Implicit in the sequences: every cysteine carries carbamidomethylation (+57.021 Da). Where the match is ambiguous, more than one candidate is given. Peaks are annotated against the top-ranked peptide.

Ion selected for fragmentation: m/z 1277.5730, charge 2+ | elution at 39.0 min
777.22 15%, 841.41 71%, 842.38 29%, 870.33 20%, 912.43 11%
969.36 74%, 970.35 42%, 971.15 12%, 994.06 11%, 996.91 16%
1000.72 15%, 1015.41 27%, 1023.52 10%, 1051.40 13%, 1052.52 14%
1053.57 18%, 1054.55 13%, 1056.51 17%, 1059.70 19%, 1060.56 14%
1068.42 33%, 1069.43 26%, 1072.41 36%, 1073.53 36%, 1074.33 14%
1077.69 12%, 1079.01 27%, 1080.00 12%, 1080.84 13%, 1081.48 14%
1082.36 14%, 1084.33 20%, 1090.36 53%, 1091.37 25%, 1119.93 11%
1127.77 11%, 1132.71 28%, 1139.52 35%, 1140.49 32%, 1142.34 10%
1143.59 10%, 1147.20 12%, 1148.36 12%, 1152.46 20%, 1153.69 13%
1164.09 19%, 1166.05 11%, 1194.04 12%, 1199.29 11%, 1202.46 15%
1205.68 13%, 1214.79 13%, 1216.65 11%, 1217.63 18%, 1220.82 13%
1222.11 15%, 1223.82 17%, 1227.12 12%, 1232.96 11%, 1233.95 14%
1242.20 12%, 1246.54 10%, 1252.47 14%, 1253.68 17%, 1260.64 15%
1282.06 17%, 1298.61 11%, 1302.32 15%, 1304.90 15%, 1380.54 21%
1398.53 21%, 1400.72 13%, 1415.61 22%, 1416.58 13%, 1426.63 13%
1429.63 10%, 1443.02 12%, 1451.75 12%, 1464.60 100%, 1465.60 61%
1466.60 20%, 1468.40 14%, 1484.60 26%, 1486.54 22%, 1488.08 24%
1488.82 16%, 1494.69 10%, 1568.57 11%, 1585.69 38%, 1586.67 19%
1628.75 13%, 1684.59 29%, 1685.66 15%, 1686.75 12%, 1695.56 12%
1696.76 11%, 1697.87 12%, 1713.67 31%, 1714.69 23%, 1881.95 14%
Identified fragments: 1464.60 [y14] | 969.36 [y9] | 841.41 [y7] | 1465.60 [y14 13C] | 1090.36 [b10] | 970.35 [y9 13C] | 1585.69 [b15] | 1072.41 [b10-H2O] | 1073.53 [b10-NH3] | 1139.52 [y11] | 1068.42 [y10] | 1713.67 [b17] | 1684.59 [y16] | 1069.43 [y10 13C] | 1091.37 [b10 13C] | 1714.69 [b17 13C] | 1486.54 [b14] | 1415.61 [b13] | 1398.53 [b13-NH3] | 870.33 [b8] | 1586.67 [b15 13C] | 1164.09 [y22++] | 1685.66 [y16 13C] | 1252.47 [y12] | 1074.33 [b10-NH3 13C] | 1416.58 [b13 13C] | 1051.40 [y10-NH3] | 1568.57 [b15-NH3] | 912.43 [y8]
Ranked matches: {"NIGDINQDGYPDIAVGAPYDDM(ox)GK": 0.90}
Molecular formula: C109H164N28O41S
Monoisotopic mass: 2553.1329 Da
Mass error: -0.6 ppm
Intensity explained: 47%
Cleavages seen: 9 of 23
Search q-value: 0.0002
From protein: Integrin alpha-6 (ITGA6, A0A9L0SUH9)
Protein positions: 422-445
Observed mass: 2553.131 Da

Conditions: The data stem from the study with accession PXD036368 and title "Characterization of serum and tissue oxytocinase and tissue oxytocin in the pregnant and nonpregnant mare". The sample under study is from Equus caballus. Peptides were produced with trypsin as the protease. MS used: Orbitrap Fusion. Fragment m/z values are accurate only to about 0.5.